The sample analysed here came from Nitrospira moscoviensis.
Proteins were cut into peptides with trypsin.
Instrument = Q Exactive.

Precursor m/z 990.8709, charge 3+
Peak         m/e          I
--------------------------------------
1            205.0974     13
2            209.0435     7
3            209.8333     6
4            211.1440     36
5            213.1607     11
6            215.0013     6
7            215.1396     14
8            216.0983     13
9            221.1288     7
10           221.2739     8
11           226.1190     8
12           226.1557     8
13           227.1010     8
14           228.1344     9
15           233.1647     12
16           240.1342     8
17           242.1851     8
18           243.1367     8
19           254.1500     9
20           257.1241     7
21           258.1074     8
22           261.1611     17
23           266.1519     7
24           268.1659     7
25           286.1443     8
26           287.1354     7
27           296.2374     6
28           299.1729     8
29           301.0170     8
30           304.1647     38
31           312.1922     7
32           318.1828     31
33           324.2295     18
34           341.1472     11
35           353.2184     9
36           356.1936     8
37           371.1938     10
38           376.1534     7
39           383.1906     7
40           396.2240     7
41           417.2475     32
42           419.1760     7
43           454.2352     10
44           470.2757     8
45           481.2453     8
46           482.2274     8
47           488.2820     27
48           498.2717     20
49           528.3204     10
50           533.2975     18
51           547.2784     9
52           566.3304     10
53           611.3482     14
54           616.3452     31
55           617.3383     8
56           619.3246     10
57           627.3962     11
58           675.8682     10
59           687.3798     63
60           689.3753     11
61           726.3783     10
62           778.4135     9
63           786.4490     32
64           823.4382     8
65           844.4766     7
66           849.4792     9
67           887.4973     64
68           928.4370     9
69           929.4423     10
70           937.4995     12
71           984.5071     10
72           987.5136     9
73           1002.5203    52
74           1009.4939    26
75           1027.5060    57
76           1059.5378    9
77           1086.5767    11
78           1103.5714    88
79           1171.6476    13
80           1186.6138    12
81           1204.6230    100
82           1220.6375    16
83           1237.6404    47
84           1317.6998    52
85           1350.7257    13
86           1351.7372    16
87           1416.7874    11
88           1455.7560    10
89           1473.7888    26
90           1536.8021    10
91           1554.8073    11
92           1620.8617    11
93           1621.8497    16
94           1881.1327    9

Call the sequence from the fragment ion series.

The neutral mass of the precursor (m/z 990.8709, 3+) is 2969.591 Da.

The y ions, taken from the C-terminus, build up from water plus a proton (19.018):
y2 304.1647: +285.1469 = a gap that fits E + R, or V + W (order open)
y3 417.2475: +113.0828 = L/I
y4 488.2820: +71.0345 = A
y5 616.3452: +128.0632 = Q
y6 687.3798: +71.0346 = A
y7 786.4490: +99.0692 = V
y8 887.4973: +101.0483 = T
y9 1002.5203: +115.0230 = D
y10 1103.5714: +101.0511 = T
y11 1204.6230: +101.0516 = T
y12 1317.6998: +113.0768 = L/I
y13 1416.7874: +99.0876 = V
y15 1620.8617: +204.0743 = a gap that fits C + T, or F + G, or G + M(+15.99) (order open)
Difference between MH+ and the last y ion: 1349.74 = an open gap

b fragments, read from the N-terminus, starting with one proton (1.007):
b 228.1344: +227.1271 = a gap that fits A + R, or L/I + N, or Q + V (order open)
b 356.1936: +128.0592 = Q
b 498.2717: +142.0781 = maybe A + A
b 611.3482: +113.0765 = L/I
b 726.3783: +115.0301 = D
b 928.4370: +202.0587 = a gap that fits A + M, or C + V, or D + S (order open)
b 1027.5060: +99.0690 = V
b 1237.6404: +210.1344 = a gap that fits L/I + P (order open)
b 1350.7257: +113.0853 = L/I
b 1554.8073: +204.0816 = a gap that fits F + G (order open)

Reading, N- to C-terminus: [gap 227.1271]Q[gap 142.0781]LD[gap 202.0587]V[gap 210.1344]L[gap 204.0816]VLTTDTVAQAL[gap 285.1469] (unresolved stretches are given as masses). Leu and Ile weigh the same, so both are written L.

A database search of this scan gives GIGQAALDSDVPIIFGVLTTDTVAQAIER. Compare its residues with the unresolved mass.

GIG weighs 227.127, for the gap of 227.1271.
AA weighs 142.074, for the gap of 142.0781.
SD weighs 202.059, for the gap of 202.0587.
PI weighs 210.137, for the gap of 210.1344.
FG weighs 204.090, for the gap of 204.0816.
ER weighs 285.144, for the gap of 285.1469.
Peptide mass: 2969.571 Da (calculated).

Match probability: 0.99
Assignments: 205.0974 [int(FG)] | 211.1440 [int(PI)] | 213.1607 [int(VL)] | 215.1396 [int(LT)] | 228.1344 [b3+] | 233.1647 [int(IF-CO)] | 243.1367 [int(IE)] | 257.1241 [int(GQA)] | 261.1611 [int(IF)] | 287.1354 [y2-NH3+] | 299.1729 [int(IGQ)] | 304.1647 [y2+] | 318.1828 [int(IFG)] | 324.2295 [int(PII)] | 356.1936 [b4+] | 371.1938 [int(AALD)] | 417.2475 [y3+] | 419.1760 [int(TTDT)] | 470.2757 [y4-H2O+] | 481.2453 [b6-NH3+] | 488.2820 [y4+] | 498.2717 [b6+] | 528.3204 [int(PIIFG)] | 611.3482 [b7+] | 616.3452 [y5+] | 687.3798 [y6+] | 726.3783 [b8+] | 786.4490 [y7+] | 887.4973 [y8+] | 928.4370 [b10+] | 929.4423 [b10+ iso1] | 984.5071 [y9-H2O+] | 1002.5203 [y9+] | 1009.4939 [b11-H2O+] | 1027.5060 [b11+] | 1103.5714 [y10+] | 1186.6138 [y11-H2O+] | 1204.6230 [y11+] | 1237.6404 [b13+] | 1317.6998 [y12+] | 1350.7257 [b14+] | 1351.7372 [b14+ iso1] | 1416.7874 [y13+] | 1473.7888 [y14+] | 1536.8021 [b16-H2O+] | 1554.8073 [b16+] | 1620.8617 [y15+]